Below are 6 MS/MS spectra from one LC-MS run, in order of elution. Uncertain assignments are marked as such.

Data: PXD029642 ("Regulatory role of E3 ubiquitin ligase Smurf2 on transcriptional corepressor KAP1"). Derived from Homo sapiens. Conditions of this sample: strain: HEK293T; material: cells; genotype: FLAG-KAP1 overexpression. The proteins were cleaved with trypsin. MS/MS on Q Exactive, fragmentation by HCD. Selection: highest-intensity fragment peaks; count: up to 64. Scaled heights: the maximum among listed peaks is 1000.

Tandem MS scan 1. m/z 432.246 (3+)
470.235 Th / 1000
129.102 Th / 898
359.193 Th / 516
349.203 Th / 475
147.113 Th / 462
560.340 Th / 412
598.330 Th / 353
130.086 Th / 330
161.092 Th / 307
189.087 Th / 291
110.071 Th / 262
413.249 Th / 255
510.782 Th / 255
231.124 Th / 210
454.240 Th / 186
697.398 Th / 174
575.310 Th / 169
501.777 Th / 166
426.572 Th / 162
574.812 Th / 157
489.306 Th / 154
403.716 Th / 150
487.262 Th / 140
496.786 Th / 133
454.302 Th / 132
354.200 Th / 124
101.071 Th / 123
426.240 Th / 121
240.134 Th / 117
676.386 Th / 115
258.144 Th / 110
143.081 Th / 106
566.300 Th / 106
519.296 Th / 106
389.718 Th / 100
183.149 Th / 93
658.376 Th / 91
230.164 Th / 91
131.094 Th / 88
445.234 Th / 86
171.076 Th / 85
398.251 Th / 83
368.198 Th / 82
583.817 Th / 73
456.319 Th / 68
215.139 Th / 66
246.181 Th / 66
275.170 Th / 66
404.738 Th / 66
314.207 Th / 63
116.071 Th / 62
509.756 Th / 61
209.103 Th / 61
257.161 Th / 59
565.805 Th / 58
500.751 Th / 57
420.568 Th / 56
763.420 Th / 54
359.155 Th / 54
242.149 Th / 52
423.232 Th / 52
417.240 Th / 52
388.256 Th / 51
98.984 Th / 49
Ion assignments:
  147.113 y(1)
  275.170 y(2)
  388.256 y(3)
  489.306 y(4)
  560.340 y(5)
  697.398 y(6)
  349.203 y(6)(2+)
  413.249 y(7)(2+)
  470.235 b(4)
  598.330 b(5)
  368.198 b(6)(2+)
  403.716 b(7)(2+)
  454.240 b(8)(2+)
  510.782 b(9)(2+)
  574.812 b(10)(2+)
  129.102 y(1)-H2O
  130.086 y(1)-NH3
  257.161 y(2)-H2O
  258.144 y(2)-NH3
  404.738 y(7)-NH3(2+)
  359.193 b(6)-H2O(2+)
  445.234 b(8)-H2O(2+)
  501.777 b(9)-H2O(2+)
  565.805 b(10)-H2O(2+)
  566.300 b(10)-NH3(2+)
  426.240 p-H2O(3+)
  426.572 p-NH3(3+)
  209.103 HA internal
  215.139 TL internal
  242.149 LQ internal
  423.232 HATL internal
  101.071 imm. Q
  110.071 imm. H
  575.310 b(10)(2+) M+1
Candidate peptides:
1. (fo)-RLGDKHATLQK: 85%
2. something unlisted: 15%
Intensity explained: 71%
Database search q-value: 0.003
Source protein: Transcription intermediary factor 1-beta (TRIM28, Q13263)
Species: Homo sapiens
Order taken from the database: R1-D4

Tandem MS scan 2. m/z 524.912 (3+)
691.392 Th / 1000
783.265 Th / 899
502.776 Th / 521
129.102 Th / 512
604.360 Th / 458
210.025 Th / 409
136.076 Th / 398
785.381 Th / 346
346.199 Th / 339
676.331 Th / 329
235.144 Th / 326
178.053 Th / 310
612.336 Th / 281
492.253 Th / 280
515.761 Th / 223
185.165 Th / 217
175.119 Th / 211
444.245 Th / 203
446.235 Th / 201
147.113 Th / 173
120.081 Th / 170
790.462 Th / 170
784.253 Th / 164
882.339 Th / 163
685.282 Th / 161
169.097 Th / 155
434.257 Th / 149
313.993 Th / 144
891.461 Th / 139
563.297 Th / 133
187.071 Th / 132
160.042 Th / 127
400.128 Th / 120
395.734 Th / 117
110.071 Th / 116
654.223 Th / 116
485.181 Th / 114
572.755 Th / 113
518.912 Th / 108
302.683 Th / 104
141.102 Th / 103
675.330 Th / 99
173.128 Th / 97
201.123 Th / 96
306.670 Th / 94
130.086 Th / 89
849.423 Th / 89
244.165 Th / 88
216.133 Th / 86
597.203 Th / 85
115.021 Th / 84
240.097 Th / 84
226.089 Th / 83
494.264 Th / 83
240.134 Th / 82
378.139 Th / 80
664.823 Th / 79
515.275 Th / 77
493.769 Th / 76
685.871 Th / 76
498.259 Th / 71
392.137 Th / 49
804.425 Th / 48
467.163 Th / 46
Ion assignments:
  147.113 y(1)
  434.257 y(3)
  604.360 y(5)
  302.683 y(5)(2+)
  691.392 y(6)
  346.199 y(6)(2+)
  790.462 y(7)
  395.734 y(7)(2+)
  597.203 b(5)
  654.223 b(6)
  783.265 b(7)
  392.137 b(7)(2+)
  882.339 b(8)
  129.102 y(1)-H2O
  130.086 y(1)-NH3
  664.823 b(13)-H3PO4(2+)
  492.253 p-H3PO4(3+)
  518.912 p-H2O(3+)
Candidate peptides:
1. S(ph)RSGEGEVSGLMRK: 70%
2. SRS(ph)GEGEVSGLMRK: 25%
Source protein: Transcription intermediary factor 1-beta (TRIM28, Q13263)
Species: Homo sapiens

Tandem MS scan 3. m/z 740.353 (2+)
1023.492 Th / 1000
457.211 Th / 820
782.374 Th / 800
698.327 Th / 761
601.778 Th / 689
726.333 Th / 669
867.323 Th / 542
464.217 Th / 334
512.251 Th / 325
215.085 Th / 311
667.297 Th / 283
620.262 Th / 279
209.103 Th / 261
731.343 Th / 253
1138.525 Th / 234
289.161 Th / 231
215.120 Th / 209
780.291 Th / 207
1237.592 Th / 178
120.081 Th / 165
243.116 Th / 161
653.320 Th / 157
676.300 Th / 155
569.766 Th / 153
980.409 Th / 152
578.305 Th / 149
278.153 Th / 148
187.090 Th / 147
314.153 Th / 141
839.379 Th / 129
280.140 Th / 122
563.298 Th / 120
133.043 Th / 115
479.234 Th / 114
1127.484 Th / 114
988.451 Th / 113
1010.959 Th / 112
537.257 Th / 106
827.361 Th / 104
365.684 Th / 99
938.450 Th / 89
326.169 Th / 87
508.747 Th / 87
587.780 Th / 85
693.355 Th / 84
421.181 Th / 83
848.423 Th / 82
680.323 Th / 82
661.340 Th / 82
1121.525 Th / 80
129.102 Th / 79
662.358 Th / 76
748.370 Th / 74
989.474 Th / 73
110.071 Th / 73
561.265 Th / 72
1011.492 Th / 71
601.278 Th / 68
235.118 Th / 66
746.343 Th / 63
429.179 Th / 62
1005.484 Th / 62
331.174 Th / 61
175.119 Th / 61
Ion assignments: none made
Candidate peptides: no peptide assigned

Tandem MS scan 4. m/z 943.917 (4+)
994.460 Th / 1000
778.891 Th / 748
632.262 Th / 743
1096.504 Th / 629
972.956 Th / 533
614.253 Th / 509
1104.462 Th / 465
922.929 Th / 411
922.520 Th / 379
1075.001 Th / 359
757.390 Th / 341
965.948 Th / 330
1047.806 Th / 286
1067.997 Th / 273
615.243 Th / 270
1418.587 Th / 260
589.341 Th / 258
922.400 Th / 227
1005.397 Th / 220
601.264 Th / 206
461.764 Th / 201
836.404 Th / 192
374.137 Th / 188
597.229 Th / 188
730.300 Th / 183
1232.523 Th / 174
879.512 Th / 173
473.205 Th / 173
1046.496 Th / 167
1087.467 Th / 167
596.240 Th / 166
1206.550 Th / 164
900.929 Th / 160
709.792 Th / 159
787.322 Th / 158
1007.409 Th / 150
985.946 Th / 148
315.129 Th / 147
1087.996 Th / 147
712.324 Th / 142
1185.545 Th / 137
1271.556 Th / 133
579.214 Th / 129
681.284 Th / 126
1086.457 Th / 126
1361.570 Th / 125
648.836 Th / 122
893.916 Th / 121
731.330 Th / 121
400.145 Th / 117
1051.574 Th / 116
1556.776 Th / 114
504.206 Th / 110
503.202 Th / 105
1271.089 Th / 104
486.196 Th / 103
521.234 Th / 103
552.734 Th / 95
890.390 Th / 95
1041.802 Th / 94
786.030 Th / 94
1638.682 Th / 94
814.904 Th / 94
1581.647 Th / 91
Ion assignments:
  589.341 y(5)
  922.520 y(8)
  461.764 y(8)(2+)
  1051.574 y(9)
  648.836 y(12)(2+)
  1556.776 y(14)
  778.891 y(14)(2+)
  836.404 y(15)(2+)
  893.916 y(16)(2+)
  965.948 y(18)(2+)
  994.460 y(19)(2+)
  1067.997 y(20)(2+)
  712.324 y(20)(3+)
  1096.504 y(21)(2+)
  731.330 y(21)(3+)
  1206.550 y(23)(2+)
  1271.089 y(24)(2+)
  890.390 y(25)(3+)
  1047.806 y(29)(3+)
  504.206 b(6)
  632.262 b(7)
  1005.397 b(10)
  1104.462 b(11)
  1232.523 b(12)
  1361.570 b(13)
  1418.587 b(14)
  1581.647 b(15)
  1638.682 b(16)
  985.946 y(19)-NH3(2+)
  1087.996 y(21)-NH3(2+)
  400.145 b(5)-NH3
  486.196 b(6)-H2O
  614.253 b(7)-H2O
  615.243 b(7)-NH3
  1086.457 b(11)-H2O
  315.129 QEG internal
  374.137 PM(ox)E internal
  473.205 PM(ox)EV internal
  601.264 PM(ox)EVQ internal
  1087.467 b(11)-H2O M+1
Candidate peptides:
1. QGSGSSQPM(ox)EVQEGYGFGSGDDPYSSAEPHVSGVK(carb)R: 75%
2. QGSGSSQP(ox)MEVQEGYGFGSGDDPYSSAEPHVSGVK(carb)R: 5%
3. something unlisted: 20%

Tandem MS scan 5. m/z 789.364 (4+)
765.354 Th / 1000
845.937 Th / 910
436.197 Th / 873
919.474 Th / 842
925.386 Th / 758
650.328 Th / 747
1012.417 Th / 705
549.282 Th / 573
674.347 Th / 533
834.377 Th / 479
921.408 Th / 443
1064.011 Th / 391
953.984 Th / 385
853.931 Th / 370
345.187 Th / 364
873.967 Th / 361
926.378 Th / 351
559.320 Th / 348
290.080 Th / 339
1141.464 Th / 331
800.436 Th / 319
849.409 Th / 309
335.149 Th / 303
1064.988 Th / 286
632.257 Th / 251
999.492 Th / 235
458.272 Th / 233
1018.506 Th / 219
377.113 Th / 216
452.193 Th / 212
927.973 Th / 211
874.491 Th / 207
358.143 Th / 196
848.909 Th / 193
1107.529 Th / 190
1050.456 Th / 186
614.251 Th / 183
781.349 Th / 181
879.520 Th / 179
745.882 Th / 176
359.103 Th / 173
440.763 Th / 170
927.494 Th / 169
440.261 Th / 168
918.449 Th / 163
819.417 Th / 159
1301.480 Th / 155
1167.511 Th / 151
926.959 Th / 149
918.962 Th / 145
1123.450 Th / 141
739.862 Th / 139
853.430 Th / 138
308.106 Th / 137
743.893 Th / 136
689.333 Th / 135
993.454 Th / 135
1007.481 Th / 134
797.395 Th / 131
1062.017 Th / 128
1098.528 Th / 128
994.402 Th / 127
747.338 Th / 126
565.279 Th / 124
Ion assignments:
  335.149 y(2)
  436.197 y(3)
  549.282 y(4)
  650.328 y(5)
  765.354 y(6)
  925.386 y(7)
  1012.417 y(8)
  1141.464 y(9)
  1301.480 y(10)
  797.395 b(13)(2+)
  853.931 b(14)(2+)
  1007.481 b(16)(2+)
  747.338 y(6)-H2O
  994.402 y(8)-H2O
  1123.450 y(9)-H2O
  918.962 b(15)-NH3(2+)
  359.103 C(cam)ES-H2O internal
  377.113 C(cam)ES internal
Candidate peptides:
1. TVYC(cam)NVHKH(ox)EPLVLFC(cam)ESC(cam)DTLTC(cam)R: 15%
2. TVYC(cam)NVH(ox)KHEPLVLFC(cam)ESC(cam)DTLTC(cam)R: 15%
3. TVYC(cam)NVHKHEP(ox)LVLFC(cam)ESC(cam)DTLTC(cam)R: 5%
4. something unlisted: 65%

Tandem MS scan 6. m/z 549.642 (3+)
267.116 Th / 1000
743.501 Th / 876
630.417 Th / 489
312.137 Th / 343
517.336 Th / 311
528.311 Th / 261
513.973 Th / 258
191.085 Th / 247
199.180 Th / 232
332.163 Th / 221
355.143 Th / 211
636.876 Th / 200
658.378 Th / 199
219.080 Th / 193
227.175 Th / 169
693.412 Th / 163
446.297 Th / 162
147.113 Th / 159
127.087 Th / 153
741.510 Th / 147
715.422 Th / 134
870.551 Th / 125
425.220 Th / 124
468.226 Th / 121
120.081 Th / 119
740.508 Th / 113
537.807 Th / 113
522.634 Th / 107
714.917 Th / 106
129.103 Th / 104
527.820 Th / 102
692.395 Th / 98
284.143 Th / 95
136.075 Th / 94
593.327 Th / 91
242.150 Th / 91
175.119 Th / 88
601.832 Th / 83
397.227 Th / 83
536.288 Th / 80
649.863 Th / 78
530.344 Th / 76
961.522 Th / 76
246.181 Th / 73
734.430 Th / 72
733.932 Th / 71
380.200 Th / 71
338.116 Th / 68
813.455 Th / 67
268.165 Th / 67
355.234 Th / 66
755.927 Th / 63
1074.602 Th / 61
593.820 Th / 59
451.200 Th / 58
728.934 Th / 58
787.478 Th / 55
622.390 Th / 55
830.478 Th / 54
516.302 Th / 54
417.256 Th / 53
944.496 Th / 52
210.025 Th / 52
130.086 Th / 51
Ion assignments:
  175.119 y(1)
  417.256 y(3)
  530.344 y(4)
  830.478 y(6)
  961.522 y(7)
  1074.602 y(8)
  537.807 y(8)(2+)
  601.832 y(9)(2+)
  658.378 y(10)(2+)
  714.917 y(11)(2+)
  219.080 b(2)
  332.163 b(3)
  813.455 y(6)-NH3
  944.496 y(7)-NH3
  593.327 y(9)-NH3(2+)
  649.863 y(10)-NH3(2+)
  268.165 b(3)-CH4SO
  622.390 b(6)-CH4SO
  191.085 a(2)
  715.422 y(11)(2+) M+1
Candidate peptides:
1. M(ox)AILQIMK(carb)ELNKR: 85%
2. something unlisted: 15%
Intensity explained: 22%
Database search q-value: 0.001
Source protein: Transcription intermediary factor 1-beta (TRIM28, Q13263)
Species: Homo sapiens
Order taken from the database: M1-A2, K8-E9, N11-K12